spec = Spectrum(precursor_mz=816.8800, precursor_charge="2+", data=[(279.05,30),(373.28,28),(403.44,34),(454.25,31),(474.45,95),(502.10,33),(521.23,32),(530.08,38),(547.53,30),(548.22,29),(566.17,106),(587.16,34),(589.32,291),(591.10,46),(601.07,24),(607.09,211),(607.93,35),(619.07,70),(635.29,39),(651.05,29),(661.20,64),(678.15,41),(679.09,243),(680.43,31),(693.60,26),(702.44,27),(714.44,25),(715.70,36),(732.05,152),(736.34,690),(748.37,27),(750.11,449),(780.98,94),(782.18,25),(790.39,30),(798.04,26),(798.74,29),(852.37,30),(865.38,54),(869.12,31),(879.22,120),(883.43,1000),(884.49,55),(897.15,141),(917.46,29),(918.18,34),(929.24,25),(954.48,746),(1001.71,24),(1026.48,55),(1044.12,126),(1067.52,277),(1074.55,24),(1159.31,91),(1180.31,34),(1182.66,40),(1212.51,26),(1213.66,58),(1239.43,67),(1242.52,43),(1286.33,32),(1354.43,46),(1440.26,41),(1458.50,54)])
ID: YDDGDLAFFDTVVR - 99%
PTMs: none | Formula: C74H105N17O25 | Explained intensity: 77% | Measured neutral mass: 1631.745 Da
Peak labels: b2 (279.05), y3 (373.28), y4 (474.45), b5-H2O (548.22), b5 (566.17), y5 (589.32), a6 (651.05), b6-H2O (661.20), b6 (679.09), b7-H2O (732.05), y6 (736.34), b7 (750.11), y7-H2O (865.38), b8-H2O (879.22), y7 (883.43), y7 isotope (884.49), b8 (897.15), y8 (954.48), b9 (1044.12), y9 (1067.52), b10 (1159.31), y10 (1182.66), y11 (1239.43), b11-H2O (1242.52), y12 (1354.43), b13 (1458.50)

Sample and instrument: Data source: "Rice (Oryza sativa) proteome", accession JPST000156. Sample from Oryza sativa. Recorded for this sample: material: undifferentiated cultured cells; extract: tryptic digest; fraction: SCX fraction 2. Protease used: trypsin. Instrument of acquisition: LTQ Orbitrap. MS2 resolution: low (0.5 m/z tolerance).